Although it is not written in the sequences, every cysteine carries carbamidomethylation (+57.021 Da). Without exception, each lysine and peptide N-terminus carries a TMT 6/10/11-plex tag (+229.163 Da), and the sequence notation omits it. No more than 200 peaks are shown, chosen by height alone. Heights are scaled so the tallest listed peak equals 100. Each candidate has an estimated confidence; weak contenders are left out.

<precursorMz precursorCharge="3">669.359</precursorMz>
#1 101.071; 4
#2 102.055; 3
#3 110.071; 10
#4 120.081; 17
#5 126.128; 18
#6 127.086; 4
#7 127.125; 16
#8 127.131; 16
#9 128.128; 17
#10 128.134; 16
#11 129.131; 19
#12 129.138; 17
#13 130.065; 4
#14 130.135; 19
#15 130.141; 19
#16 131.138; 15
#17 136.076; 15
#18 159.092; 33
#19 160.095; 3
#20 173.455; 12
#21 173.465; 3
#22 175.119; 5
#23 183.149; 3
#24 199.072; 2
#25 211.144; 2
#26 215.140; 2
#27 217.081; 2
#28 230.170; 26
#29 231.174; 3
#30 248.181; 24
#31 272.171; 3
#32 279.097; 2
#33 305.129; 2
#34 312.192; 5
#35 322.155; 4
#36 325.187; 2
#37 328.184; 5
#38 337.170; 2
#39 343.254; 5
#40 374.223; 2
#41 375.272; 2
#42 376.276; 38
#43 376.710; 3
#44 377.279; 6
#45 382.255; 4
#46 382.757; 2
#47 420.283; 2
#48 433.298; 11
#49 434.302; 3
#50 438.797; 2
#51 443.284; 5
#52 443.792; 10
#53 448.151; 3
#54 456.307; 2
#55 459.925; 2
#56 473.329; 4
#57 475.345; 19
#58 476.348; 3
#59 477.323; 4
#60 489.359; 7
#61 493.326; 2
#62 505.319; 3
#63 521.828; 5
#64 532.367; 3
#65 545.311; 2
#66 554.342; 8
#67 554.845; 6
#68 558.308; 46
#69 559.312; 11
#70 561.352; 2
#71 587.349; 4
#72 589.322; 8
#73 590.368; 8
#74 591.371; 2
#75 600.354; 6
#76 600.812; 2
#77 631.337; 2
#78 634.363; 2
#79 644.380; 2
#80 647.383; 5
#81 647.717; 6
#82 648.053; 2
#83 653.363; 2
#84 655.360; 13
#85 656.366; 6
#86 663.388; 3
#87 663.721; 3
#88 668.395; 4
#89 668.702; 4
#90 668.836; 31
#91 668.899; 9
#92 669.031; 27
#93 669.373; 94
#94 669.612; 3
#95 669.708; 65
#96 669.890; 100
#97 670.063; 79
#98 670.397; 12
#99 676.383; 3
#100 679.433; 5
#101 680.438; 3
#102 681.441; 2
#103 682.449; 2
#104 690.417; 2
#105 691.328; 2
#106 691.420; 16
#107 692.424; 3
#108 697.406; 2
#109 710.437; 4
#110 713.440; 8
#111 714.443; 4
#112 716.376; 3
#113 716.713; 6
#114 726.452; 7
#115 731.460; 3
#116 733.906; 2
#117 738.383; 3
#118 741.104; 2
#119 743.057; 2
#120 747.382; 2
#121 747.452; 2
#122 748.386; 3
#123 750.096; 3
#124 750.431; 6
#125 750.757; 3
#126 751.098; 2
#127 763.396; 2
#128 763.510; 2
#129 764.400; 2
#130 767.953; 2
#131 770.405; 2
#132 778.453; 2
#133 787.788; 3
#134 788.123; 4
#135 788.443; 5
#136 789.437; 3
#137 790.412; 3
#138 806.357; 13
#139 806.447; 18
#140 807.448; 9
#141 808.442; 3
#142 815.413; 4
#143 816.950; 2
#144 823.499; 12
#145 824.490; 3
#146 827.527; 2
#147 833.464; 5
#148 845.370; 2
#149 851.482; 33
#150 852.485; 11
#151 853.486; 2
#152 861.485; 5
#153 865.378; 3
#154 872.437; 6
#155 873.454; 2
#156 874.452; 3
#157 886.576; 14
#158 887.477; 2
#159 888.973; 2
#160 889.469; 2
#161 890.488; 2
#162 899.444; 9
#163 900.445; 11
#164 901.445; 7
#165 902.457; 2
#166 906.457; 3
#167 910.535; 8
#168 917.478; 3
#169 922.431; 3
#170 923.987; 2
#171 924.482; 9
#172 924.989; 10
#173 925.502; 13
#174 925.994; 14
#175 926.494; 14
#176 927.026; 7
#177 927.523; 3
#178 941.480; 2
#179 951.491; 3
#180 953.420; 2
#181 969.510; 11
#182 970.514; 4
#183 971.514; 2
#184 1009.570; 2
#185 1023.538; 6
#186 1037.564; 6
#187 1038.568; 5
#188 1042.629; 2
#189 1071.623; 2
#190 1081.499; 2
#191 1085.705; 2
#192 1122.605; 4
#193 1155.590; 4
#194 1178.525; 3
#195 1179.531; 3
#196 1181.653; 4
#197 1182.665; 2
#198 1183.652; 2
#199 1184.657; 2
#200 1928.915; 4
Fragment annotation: 126.128 (reporter), 127.125 (reporter), 127.131 (reporter), 128.128 (reporter), 128.134 (reporter), 129.131 (reporter), 129.138 (reporter), 130.135 (reporter), 130.141 (reporter), 131.138 (reporter), 136.076 (immonium Y), 159.092 (immonium W), 160.095 (immonium W M+1), 230.170 (tag ion), 231.174 (tag ion M+1), 376.276 (y1), 377.279 (y1 M+1), 443.284 (b2), 475.345 (y2), 476.348 (y2 M+1), 558.308 (b3), 559.312 (b3 M+1), 590.368 (y3), 591.371 (y3 M+1), 655.360 (b4), 656.366 (b4 M+1), 691.420 (y4), 692.424 (y4 M+1), 716.376 (y10-NH3(2+)), 788.443 (y5-H2O), 806.447 (y5), 807.448 (y5 M+1), 851.482 (b6), 852.485 (b6 M+1), 853.486 (b6 M+2), 951.491 (y6-H2O), 969.510 (y6), 970.514 (y6 M+1), 971.514 (y6 M+2), 1009.570 (a7), 1037.564 (b7), 1038.568 (b7 M+1), 1155.590 (y7)
Putative peptide: NVDPPVWYDTDVK (prob. 99%)
Modified residues: only the fixed ones | Formula: C87[13C]8H142N18[15N]2O27 | Calculated monoisotopic mass: 2005.0562 Da | Bonds covered: 10 of 12 | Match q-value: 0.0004 | Protein's organism: Homo sapiens

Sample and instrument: Taxonomy: Homo sapiens. Conditions of this sample: material: sperm from semen; clinical group: normal. Digestion was done with trypsin. Fragmentation was carried out by HCD, with Orbitrap Fusion as the instrument.